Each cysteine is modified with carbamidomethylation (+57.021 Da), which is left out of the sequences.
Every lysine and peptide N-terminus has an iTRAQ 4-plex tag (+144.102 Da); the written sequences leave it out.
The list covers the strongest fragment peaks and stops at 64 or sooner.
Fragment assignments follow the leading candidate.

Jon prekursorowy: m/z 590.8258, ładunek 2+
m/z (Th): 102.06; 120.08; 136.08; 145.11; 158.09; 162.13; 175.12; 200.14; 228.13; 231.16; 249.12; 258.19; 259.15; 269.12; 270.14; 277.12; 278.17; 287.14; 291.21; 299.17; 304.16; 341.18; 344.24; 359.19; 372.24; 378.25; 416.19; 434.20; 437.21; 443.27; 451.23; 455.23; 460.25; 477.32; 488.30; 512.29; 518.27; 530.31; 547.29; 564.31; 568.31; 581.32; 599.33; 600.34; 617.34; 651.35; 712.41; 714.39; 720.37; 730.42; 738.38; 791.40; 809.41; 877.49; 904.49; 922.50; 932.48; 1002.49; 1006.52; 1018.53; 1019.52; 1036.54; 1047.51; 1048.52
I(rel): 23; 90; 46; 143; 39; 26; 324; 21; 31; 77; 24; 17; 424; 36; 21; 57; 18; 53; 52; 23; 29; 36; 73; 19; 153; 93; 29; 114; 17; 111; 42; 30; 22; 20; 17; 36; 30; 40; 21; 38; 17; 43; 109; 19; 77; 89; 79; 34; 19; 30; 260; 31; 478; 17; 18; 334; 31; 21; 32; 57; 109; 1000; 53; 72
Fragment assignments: 175.12 -> y1 +R; 304.16 -> y2 +E; 451.23 -> y3 +F; 564.31 -> y4 +I; 651.35 -> y5 +S; 738.38 -> y6 +S; 809.41 -> y7 +A; 922.50 -> y8 +I; 259.15 -> b1 +N; 372.24 -> b2 +I; 443.27 -> b3 +A; 530.31 -> b4 +S; 617.34 -> b5 +S; 730.42 -> b6 +I; 877.49 -> b7 +F; 1006.52 -> b8 +E; 158.09 -> y1-NH3; 287.14 -> y2-NH3; 434.20 -> y3-NH3; 547.29 -> y4-NH3; 720.37 -> y6-H2O; 791.40 -> y7-H2O; 904.49 -> y8-H2O; 512.29 -> b4-H2O; 599.33 -> b5-H2O; 712.41 -> b6-H2O; 231.16 -> a1; 344.24 -> a2; 249.12 -> int(FE-CO); 277.12 -> int(FE); 359.19 -> int(IASS); 102.06 -> imm(E); 120.08 -> imm(F); 145.11 -> cleaved tag
Matches:
* NIASSIFER (confidence 99%)
Molecular formula: C49[13C]3H85N14[15N]O16
Mass error: +0.1 ppm
Intensity explained: 63%
Protein match: Dynein axonemal intermediate chain 2 (Dnai2, A2AC93)
Protein positions: 494-502
Organism: Mus musculus
Precursor neutral mass: 1179.637 Da
Order taken from the database: none

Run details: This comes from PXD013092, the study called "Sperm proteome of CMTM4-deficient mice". The biological source of the sample is Mus musculus. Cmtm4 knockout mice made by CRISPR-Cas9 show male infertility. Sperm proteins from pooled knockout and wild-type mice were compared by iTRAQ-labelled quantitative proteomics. Sample conditions: material: sperm; itraq mix: Cmtm4 knockout and wild type. The protease here was trypsin. Recorded on Q Exactive.